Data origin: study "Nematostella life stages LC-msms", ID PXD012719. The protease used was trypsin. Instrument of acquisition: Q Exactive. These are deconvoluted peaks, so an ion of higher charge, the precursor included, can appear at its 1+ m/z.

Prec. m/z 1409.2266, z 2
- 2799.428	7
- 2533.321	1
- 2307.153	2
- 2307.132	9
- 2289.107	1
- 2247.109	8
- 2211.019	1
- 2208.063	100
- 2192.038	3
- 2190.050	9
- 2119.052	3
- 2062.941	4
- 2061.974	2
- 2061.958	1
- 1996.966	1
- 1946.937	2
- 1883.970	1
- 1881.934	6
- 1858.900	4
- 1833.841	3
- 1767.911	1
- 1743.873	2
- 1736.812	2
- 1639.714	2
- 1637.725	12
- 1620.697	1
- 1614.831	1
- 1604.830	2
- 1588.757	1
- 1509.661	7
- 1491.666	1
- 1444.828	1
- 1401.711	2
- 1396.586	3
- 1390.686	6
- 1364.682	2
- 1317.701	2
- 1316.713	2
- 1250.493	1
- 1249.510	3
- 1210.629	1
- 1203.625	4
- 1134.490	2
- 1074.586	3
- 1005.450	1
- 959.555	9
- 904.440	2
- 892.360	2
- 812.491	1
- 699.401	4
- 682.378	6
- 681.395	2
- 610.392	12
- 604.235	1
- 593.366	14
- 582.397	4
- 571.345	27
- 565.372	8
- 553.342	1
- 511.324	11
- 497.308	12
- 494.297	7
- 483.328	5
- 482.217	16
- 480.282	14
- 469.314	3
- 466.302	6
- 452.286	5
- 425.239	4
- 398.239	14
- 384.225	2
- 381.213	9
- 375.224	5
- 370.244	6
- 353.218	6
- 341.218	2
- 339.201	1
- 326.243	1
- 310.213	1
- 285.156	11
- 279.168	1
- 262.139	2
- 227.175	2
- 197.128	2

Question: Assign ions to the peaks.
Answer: 262.139 is y2, 375.224 is y3, 571.345 is y5, 699.401 is y6, 812.491 is y7, 959.555 is y8, 1074.586 is y9, 1203.625 is y10, 1316.713 is y11, 1604.830 is y13, 1767.911 is y14, 1881.934 is y15, 1996.966 is y16, 2208.063 is y18, 2307.132 is y19, 2533.321 is y21, 285.156 is b3, 398.239 is b4, 511.324 is b5, 610.392 is b6, 1614.831 is b14, 1743.873 is b15, 1858.900 is b16, 2119.052 is b18, 2247.109 is b19, 681.395 is y6-H2O, 682.378 is y6-NH3, 2190.050 is y18-H2O, 2289.107 is y19-H2O, 381.213 is b4-NH3, 494.297 is b5-NH3, 593.366 is b6-NH3, 370.244 is a4, 483.328 is a5, 582.397 is a6, 197.128 is int. VP, 227.175 is int. LL, 310.213 is int. LVP, 326.243 is int. LLV, 339.201 is int. IQP, 341.218 is int. NLL, 425.239 is int. PVLD, 604.235 is int. PNDNY

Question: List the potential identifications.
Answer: IGNLLVPNDNYC(+57.02)KLEDFIQPVLDK
Certainty: 0.99
Other candidates: none found

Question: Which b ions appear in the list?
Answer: b3, b4, b5, b6, b14, b15, b16, b18 and b19.

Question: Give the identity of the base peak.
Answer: Peak m/z 2208.063 -> y18: the last 18 residues (PNDNYCKLEDFIQPVLDK), charge 1+.

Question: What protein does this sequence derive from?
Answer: deoxyhypusine synthase (NEMVEDRAFT_v1g172583, A7SNR4), residues 166 to 189.

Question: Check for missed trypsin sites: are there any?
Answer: 1 altogether: after K13.